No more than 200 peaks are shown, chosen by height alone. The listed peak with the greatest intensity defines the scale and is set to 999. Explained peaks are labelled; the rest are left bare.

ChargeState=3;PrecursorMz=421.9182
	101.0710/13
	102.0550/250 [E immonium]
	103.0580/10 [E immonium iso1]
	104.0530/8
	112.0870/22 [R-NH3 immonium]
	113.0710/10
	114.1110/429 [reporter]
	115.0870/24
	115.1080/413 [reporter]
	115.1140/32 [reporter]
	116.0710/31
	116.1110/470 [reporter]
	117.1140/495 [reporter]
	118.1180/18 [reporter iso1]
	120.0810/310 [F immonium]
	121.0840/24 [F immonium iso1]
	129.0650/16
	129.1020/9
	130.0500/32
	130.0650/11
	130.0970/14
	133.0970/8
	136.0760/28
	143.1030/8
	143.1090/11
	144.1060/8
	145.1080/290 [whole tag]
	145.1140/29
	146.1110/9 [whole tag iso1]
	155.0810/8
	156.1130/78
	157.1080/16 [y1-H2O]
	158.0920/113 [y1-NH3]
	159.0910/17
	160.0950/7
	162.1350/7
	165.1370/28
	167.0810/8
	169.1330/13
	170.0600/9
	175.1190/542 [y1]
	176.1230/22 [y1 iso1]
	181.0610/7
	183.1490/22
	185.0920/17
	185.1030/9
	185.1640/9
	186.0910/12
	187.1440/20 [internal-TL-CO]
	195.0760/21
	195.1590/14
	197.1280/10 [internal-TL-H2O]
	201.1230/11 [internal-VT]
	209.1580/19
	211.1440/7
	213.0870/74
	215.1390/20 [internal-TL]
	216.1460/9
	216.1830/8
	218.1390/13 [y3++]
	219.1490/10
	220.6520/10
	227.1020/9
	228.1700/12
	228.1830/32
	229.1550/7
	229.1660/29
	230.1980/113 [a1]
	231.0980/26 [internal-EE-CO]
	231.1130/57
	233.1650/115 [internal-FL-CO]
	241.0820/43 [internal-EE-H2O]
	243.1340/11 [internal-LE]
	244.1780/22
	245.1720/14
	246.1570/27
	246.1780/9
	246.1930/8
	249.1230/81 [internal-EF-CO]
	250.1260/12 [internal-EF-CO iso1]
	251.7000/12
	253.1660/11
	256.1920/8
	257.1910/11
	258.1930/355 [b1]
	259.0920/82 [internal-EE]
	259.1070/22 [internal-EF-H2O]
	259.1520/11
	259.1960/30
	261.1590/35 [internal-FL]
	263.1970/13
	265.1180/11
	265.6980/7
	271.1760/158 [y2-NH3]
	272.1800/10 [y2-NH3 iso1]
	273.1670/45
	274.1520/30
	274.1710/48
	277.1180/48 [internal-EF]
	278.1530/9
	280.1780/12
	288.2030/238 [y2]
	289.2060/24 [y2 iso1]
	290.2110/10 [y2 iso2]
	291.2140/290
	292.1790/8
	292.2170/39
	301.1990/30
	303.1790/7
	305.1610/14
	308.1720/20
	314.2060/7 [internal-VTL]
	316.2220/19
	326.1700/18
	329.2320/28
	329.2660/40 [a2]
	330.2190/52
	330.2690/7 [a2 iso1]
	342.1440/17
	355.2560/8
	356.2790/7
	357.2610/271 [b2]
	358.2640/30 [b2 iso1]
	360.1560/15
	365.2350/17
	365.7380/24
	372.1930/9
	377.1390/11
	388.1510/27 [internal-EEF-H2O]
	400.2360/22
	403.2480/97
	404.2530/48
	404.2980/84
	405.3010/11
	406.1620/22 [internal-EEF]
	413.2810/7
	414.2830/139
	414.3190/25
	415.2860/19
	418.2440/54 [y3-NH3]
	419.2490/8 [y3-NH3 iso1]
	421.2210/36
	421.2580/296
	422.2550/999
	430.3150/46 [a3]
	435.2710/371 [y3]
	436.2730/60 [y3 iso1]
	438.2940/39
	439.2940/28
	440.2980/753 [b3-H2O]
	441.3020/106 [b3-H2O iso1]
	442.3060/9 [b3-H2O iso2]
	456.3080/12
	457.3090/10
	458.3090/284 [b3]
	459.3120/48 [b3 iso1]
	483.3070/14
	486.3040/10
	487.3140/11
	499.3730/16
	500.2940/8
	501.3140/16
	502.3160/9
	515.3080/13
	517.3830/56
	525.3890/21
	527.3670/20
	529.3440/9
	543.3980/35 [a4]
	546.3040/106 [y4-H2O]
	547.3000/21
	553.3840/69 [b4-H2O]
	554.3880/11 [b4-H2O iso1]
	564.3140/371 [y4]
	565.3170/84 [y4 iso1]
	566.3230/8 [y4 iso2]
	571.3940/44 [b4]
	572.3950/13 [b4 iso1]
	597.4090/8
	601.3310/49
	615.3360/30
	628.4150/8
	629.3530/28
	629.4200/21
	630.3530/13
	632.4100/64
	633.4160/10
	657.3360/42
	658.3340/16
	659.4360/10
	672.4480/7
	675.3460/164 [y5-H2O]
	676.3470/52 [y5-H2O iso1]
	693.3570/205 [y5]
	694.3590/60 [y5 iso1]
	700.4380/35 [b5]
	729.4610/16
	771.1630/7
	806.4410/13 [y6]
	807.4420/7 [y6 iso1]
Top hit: (+144.10)-LVTLEEFLR, 0.99
Modified residues: an iTRAQ 4-plex tag on the N-terminus; Calculated mass: 1262.7356 Da; Intensity explained: 66%; Cleavages seen: 8 of 8; Observed mass: 1262.733 Da; Order not shown by the fragments: none

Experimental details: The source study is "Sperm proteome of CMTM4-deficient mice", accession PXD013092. The specimen is from Mus musculus. Experimental condition: material: sperm; itraq mix: Cmtm4 knockout and wild type. Cleaved with trypsin. Instrument used: Q Exactive.